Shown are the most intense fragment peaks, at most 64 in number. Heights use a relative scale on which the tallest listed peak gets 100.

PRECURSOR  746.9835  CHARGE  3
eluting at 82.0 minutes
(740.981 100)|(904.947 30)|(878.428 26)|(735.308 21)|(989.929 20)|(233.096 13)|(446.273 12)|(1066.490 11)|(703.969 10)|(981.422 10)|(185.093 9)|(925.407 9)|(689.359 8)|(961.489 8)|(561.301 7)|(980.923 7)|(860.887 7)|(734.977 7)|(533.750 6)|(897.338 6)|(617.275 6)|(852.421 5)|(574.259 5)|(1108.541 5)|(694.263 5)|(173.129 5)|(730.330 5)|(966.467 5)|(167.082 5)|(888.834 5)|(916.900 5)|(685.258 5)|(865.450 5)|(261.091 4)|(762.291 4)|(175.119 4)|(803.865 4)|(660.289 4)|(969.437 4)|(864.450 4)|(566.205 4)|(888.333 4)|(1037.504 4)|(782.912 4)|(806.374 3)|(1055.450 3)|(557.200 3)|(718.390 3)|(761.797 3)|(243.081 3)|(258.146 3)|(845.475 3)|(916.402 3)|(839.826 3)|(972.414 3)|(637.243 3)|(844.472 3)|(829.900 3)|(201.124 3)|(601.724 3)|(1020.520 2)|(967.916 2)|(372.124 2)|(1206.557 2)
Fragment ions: 175.119: y1 +R | 446.273: y4 +TIG | 561.301: y5 +D | 689.359: y6 +Q | 852.421: y7 +Y | 966.467: y8 +N | 1037.504: y9 +A | 1108.541: y10 +A | 730.330: y13(2+) +ALE[Cation:Ca] | 803.865: y14(2+) +F | 860.887: y15(2+) +N | 925.407: y16(2+) +E | 617.275: y16(3+) | 989.929: y17(2+) +E | 660.289: y17(3+) | 1055.450: y18(2+) +M | 703.969: y18(3+) | 261.091: b2 +EM | 916.402: y16-H2O(2+) | 916.900: y16-NH3(2+) | 980.923: y17-H2O(2+) | 981.422: y17-NH3(2+) | 243.081: b2-H2O | 372.124: b3-H2O | 233.096: a2 | 740.981: precursor-H2O(3+)
Interpretation: EMEENFALEAANYQDTIGR and a calcium ion in place of two protons (+37.947 Da), position not fixed by the fragments (0.90)
Taxon: Cricetulus griseus

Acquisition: Sample species: Cricetulus griseus. Experimental condition: strain: CHO-K1GS (non-antibody producing); material: cell pellet; medium: CD FortiCHO with 4 mM L-glutamine; treatment: cycloheximide before harvest; dose: 100 µg/ml for 5 min; time: 96 h (exponential phase). Proteolysis: trypsin. Note that the data were acquired on Orbitrap Eclipse with HCD fragmentation.